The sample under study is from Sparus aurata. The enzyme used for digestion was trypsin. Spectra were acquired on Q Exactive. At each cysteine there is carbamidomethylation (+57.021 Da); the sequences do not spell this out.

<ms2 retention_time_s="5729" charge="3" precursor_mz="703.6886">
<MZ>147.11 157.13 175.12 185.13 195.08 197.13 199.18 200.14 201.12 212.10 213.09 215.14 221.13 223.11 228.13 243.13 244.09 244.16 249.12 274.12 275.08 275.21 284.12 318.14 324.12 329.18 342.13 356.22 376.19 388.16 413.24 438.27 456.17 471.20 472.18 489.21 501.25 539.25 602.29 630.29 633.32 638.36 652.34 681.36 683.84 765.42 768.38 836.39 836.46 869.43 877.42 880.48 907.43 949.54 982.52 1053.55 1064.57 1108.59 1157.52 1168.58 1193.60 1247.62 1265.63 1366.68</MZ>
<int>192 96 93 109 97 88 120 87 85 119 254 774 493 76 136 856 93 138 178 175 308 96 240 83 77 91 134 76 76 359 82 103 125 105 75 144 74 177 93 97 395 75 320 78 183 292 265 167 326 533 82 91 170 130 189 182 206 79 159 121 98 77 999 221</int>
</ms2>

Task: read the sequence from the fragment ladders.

From precursor m/z 703.6886 and charge 3+, the neutral mass comes to 2108.044 Da.

y series from the C-terminal end, starting value H2O + H+ (19.018):
y1 147.11: +128.09 = K
y2 275.21: +128.10 = K
y3 438.27: +163.06 = Y
y5 681.36: +243.09 = a gap that may be D + Q, or E + N, or G + W (this step gives no order)
y6 768.38: +87.02 = S
y7 869.43: +101.05 = T
y8 982.52: +113.09 = L/I
y9 1053.55: +71.03 = A
y10 1168.58: +115.03 = D
y11 1265.63: +97.05 = P
y12 1366.68: +101.05 = T
Interval from the last y ion to the full peptide (MH+): 742.37 = a stretch of undetermined residues

b ladder (N-terminus first), start = proton (1.007):
b2 243.13: +242.12 = a gap that may be E + L/I, or K + N (this step gives no order)
b3 356.22: +113.09 = L/I
b5 630.29: +274.07 = a gap that may be C(+57.02) + N (this step gives no order)

b 630.29 plus y 1366.68 differs from the neutral mass plus two protons by 113.09 = L/I

So far the sequence reads [242.12]L[274.07]LTPDALTS[243.09]YKK, with masses in place of the unread parts. Each L may be isoleucine.

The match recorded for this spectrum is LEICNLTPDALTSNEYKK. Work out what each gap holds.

242.12 = LE (calculated 242.127)
274.07 = C[Carbamidomethyl]N (calculated 274.074)
243.09 = NE (calculated 243.086)
Calculated mass 2108.046 Da; observed 2108.044 Da.

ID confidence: confident, 99%
Peak identities:
147.11: y1
157.13: AL-28 internal
185.13: AL internal
200.14: NL-28 internal
213.09: PD internal
215.14: a2
228.13: NL internal
243.13: b2
244.09: NE internal
274.12: IC internal
275.08: CN internal
275.21: y2
284.12: PDA internal
329.18: NLT internal
356.22: b3
388.16: ICN internal
438.27: y3
489.21: CNLT internal
501.25: ICNL internal
602.29: a5
630.29: b5
633.32: y11(2+)
681.36: y5
683.84: y12(2+)
768.38: y6
869.43: y7
877.42: y15(2+)
982.52: y8
1053.55: y9
1168.58: y10
1247.62: y11-18
1265.63: y11
1366.68: y12